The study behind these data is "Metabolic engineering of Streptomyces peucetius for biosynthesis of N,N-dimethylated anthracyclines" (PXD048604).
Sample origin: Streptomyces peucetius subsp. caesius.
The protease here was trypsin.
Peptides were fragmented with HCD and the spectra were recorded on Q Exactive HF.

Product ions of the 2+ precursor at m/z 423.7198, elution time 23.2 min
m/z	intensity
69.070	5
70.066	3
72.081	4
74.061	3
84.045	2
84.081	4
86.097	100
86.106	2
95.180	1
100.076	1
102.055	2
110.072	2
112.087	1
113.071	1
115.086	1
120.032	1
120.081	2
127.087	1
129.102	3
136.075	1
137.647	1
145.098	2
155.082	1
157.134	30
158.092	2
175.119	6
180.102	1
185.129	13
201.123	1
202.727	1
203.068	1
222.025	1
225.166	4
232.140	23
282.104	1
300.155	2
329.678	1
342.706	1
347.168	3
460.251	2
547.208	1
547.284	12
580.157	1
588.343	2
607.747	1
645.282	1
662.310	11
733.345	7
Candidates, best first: {"IADSLDGR": 0.99}
PTMs: none; Molecular formula: C34H59N11O14; Precursor mass error: +0.9 ppm; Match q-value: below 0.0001; Species: Streptomyces peucetius
Fragment matches: y1 +R (175.119); y2 +G (232.140); y3 +D (347.168); y4 +L (460.251); y5 +S (547.284); y6 +D (662.310); y7 +A (733.345); b2 +IA (185.129); b3 +D (300.155); y1-NH3 (158.092); y6-NH3 (645.282); a2 (157.134); internal-SL (201.123); internal-DS (203.068); imm. L/I (86.097); imm. R-NH3 (112.087)